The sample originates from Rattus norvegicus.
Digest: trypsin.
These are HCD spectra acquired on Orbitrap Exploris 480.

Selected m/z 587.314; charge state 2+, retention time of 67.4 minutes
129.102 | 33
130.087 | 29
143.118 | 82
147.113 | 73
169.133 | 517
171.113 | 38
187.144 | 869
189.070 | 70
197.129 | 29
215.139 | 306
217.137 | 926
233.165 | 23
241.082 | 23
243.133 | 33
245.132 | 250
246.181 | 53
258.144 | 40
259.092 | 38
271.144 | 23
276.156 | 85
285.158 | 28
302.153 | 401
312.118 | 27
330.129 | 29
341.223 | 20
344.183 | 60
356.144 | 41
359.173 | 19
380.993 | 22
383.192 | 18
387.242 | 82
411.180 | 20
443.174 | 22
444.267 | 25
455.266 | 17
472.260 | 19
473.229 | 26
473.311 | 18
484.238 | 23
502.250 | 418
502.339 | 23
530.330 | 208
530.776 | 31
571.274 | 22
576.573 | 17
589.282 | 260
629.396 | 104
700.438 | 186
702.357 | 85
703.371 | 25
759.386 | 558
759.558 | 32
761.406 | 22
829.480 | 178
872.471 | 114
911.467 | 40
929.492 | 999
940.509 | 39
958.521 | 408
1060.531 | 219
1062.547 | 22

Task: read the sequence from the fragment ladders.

With m/z 587.314 and charge 2+, the precursor has a neutral mass of 1172.613 Da.

Starting from water plus a proton (19.018), the y series reads from the C-terminus:
y1 147.113: +128.095 = K
y2 276.156: +129.043 = E
y4 502.250: +226.094 = maybe E + P; order not shown
y5 589.282: +87.032 = S
y7 759.386: +170.104 = maybe A + V, or G + L/I; order not shown
y8 872.471: +113.085 = L/I
y9 929.492: +57.021 = G
y10 1060.531: +131.039 = M
The gap from the last y ion to the whole peptide (MH+) is 113.09, which corresponds to L/I

Reading from the N-terminal end, the b series starts at a proton (1.007):
b2 245.132: +244.125 = maybe F + P, or L/I + M; order not shown
b3 302.153: +57.021 = G
b5 472.260: +170.107 = maybe A + V, or G + L/I; order not shown

From b 472.260, y 759.386 and the neutral mass: 57.02 = G
From b 472.260, y 589.282 and the neutral mass: 113.09 = L/I

Putting the steps together: LMGLGLS(226.094 Da)EK. This is not a full sequence. Each L may be isoleucine.

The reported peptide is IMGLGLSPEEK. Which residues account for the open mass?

226.094: PE, 226.095 by calculation
Total: 1172.611 Da calculated, 1172.613 Da from the precursor.

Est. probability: 99%
Identified fragments: 129.102 -> y1-H2O, 130.087 -> y1-NH3, 143.118 -> int GL-CO, 147.113 -> y1, 171.113 -> int GL, 189.070 -> int MG, 217.137 -> a2, 241.082 -> int EE-H2O, 245.132 -> b2, 258.144 -> y2-H2O, 259.092 -> int EE, 276.156 -> y2, 302.153 -> b3, 356.144 -> int PEE, 359.173 -> int MGLG, 443.174 -> int SPEE, 444.267 -> a5, 472.260 -> b5, 484.238 -> y4-H2O, 502.250 -> y4, 530.776 -> y10++, 571.274 -> y5-H2O, 589.282 -> y5, 759.386 -> y7, 872.471 -> y8, 929.492 -> y9, 1060.531 -> y10
Likely also present: TLEEAVGNIVK (2+, m/z 586.83): 215.139 -> b2, 246.181 -> y2, 344.183 -> b3, 473.311 -> y4, 530.330 -> y5, 629.396 -> y6, 700.438 -> y7, 829.480 -> y8, 958.521 -> y9